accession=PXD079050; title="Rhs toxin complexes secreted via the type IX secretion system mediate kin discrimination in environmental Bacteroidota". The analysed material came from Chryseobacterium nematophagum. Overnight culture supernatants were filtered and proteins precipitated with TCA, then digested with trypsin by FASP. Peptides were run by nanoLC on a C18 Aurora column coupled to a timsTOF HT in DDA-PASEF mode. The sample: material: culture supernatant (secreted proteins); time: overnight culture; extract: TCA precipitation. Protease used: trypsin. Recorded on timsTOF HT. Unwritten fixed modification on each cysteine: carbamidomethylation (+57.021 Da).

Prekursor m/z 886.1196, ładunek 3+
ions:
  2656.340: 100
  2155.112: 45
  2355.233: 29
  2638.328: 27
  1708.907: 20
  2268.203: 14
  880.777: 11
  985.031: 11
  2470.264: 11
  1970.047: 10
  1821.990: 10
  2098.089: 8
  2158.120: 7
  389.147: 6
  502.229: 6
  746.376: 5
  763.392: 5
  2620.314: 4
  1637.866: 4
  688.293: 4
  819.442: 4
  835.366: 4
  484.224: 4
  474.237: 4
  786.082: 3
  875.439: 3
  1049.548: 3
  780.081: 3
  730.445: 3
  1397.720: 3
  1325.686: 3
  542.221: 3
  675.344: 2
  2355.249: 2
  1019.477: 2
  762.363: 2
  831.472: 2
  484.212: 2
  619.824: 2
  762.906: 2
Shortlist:
- WDSLGEFLALQASLEHLAQTQGNK, 99%
Modified residues: none | Precursor mass error: +2.9 ppm | Share of listed intensity explained: 77% | Cleavages seen: 14 of 23 | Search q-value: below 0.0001 | Measured neutral mass: 2655.337 Da | Order taken from the database: Q11-A12, L14-L17, Q19-K24
Annotated peaks:
* 675.34 = y_6+
* 746.38 = y_7+
* 619.82 = y_11++
* 1325.69 = y_12+
* 762.91 = y_14++
* 1637.87 = y_15+
* 819.44 = y_15++
* 1708.91 = y_16+
* 1821.99 = y_17+
* 985.03 = y_18++
* 2098.09 = y_19+
* 1049.55 = y_19++
* 2155.11 = y_20+
* 2268.20 = y_21+
* 2355.23 = y_22+
* 2470.26 = y_23+
* 389.15 = b_3+
* 502.23 = b_4+
* 688.29 = b_6+
* 835.37 = b_7+
* 1019.48 = b_9+
* 484.22 = b_4-H2O+
* 474.24 = a_4+
* 2656.34 = prec+